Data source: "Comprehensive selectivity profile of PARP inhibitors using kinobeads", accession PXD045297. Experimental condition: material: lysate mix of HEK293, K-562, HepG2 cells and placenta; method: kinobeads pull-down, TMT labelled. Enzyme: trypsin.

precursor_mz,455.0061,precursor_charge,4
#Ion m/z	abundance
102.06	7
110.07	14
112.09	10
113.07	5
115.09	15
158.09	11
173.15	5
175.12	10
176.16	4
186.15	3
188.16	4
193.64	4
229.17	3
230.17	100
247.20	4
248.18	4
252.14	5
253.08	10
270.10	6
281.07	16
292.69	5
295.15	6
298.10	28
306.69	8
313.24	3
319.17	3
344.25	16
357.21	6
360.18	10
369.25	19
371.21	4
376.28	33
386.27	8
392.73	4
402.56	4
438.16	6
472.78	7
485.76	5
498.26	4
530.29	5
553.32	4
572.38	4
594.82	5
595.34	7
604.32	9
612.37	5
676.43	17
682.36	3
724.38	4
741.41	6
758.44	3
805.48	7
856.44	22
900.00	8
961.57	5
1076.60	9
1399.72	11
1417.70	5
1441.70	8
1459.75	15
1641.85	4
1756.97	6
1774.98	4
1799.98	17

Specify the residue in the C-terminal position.
Lysine [K].

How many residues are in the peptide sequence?
11 residues in total.

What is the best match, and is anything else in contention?
[TMT6plex]-RPEEDRESGRK[TMT6plex]
Probability correct: 99%

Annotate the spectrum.
376.28 = y1, 676.43 = y4, 805.48 = y5, 961.57 = y6, 1076.60 = y7, 402.56 = y8^3, 386.27 = b1, 193.64 = b1^2, 612.37 = b3, 306.69 = b3^2, 741.41 = b4, 371.21 = b4^2, 856.44 = b5, 572.38 = y3-NH3, 472.78 = y6-NH3^2, 530.29 = y7-NH3^2, 594.82 = y8-NH3^2, 595.34 = b3-NH3, 724.38 = b4-NH3, 498.26 = b6-NH3^2, 102.06 = immonium E, 112.09 = immonium R-NH3, 230.17 = tag ion

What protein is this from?
Serine/threonine-protein kinase MARK2 (MARK2, Q7KZI7), residues 436 to 446.

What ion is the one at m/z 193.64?
Peak at m/z 193.64, assigned b1^2: the first residue (R), charge 2+.